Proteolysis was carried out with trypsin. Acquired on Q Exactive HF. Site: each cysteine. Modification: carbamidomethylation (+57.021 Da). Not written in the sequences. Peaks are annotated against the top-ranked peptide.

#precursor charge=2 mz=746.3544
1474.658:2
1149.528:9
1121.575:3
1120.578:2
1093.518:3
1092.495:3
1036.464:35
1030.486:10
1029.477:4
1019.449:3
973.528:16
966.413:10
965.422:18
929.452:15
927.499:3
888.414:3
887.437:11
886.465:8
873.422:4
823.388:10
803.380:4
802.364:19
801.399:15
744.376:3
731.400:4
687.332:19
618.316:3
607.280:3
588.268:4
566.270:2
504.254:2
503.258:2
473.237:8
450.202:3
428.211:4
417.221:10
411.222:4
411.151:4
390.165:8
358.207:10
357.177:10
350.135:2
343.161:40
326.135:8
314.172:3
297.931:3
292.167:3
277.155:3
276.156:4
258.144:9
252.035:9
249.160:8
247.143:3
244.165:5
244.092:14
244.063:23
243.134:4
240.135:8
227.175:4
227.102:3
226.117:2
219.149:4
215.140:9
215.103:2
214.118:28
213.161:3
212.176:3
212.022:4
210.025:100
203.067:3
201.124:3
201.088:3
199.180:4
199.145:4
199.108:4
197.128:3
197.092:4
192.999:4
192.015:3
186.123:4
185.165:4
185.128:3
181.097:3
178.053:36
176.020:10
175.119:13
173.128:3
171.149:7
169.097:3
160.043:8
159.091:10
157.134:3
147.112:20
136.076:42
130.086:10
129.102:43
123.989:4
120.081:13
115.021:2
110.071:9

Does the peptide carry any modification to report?
No, there is none to report.

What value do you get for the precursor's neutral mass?
Result 1490.694 Da; calc: (m/z − 1.00728) × 2.

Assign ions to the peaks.
y1-H2O	129.10
Imm-Y	136.08
b3	343.16
y9	1036.46
b2	214.12
y1	147.11
y7	802.36
y6	687.33
y8	965.42
y3	358.21
y1-NH3	130.09
internal NEI	357.18
y10	1149.53
y4	473.24
b3-NH3	326.14
y2	244.17
b2-NH3	197.09
y5	588.27
a2	186.12
internal NEIA	428.21
internal EIA	314.17
b9	1019.45
internal AYD	350.14
y10-H2O++	566.27

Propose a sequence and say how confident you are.
VNEIAYDVDDNPK
Assignment confidence: 0.99
Alternatives: nothing close

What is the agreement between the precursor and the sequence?
Using the theoretical m/z of 746.3517, one obtains an error of +3.6 ppm.

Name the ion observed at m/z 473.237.
The identity of the m/z 473.237 peak is y4: the last 4 residues (DNPK), charge 1+.

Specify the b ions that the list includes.
b2, b3 and b9.

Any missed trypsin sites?
Count: 0.